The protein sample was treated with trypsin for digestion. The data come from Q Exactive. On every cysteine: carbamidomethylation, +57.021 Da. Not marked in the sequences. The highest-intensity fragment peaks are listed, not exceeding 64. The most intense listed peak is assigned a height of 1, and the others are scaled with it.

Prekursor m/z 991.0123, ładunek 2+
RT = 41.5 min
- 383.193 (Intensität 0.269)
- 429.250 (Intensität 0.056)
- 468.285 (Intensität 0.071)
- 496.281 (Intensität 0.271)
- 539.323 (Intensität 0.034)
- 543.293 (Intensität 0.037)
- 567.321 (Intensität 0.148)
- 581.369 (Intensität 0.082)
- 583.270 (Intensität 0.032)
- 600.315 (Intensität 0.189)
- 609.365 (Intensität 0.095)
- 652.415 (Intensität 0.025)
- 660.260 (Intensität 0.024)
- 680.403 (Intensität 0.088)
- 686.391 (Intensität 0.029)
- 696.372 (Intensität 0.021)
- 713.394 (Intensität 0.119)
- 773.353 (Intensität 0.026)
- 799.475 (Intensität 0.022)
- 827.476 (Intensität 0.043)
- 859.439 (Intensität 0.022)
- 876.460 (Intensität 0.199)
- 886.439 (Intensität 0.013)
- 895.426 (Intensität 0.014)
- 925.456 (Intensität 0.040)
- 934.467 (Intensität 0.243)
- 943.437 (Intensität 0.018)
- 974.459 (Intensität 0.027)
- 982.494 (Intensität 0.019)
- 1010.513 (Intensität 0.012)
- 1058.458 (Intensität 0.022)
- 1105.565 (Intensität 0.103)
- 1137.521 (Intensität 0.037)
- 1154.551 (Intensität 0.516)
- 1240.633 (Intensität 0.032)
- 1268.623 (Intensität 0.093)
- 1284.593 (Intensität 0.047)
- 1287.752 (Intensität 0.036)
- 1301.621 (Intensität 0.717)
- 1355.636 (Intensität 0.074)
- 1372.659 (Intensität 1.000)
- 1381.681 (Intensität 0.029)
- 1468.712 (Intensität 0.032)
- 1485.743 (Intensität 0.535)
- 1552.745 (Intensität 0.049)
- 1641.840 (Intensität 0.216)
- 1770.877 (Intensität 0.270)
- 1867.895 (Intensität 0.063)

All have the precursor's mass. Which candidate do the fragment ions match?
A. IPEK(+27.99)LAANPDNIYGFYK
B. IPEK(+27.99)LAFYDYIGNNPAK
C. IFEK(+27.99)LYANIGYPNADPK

IPEK(+27.99)LAFYDYIGNNPAK (B).

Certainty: 90%
Fragment ions: PEK(+27.99) internal 383.193, y4 429.250, a4 468.285, b4 496.281, y5 543.293, a5 581.369, y6 600.315, b5 609.365, b6 680.403, y7-17 696.372, y7 713.394, a7 799.475, b7 827.476, y8-17 859.439, y8 876.460, y16-18(2+) 925.456, y16(2+) 934.467, y9-17 974.459, parent-17(2+) 982.494, b9 1105.565, y10-17 1137.521, y10 1154.551, a10 1240.633, b10 1268.623, y11-17 1284.593, y11 1301.621, y12-17 1355.636, y12 1372.659, b11 1381.681, y13-17 1468.712, y13 1485.743, b13 1552.745, y14 1641.840, y15 1770.877, y16 1867.895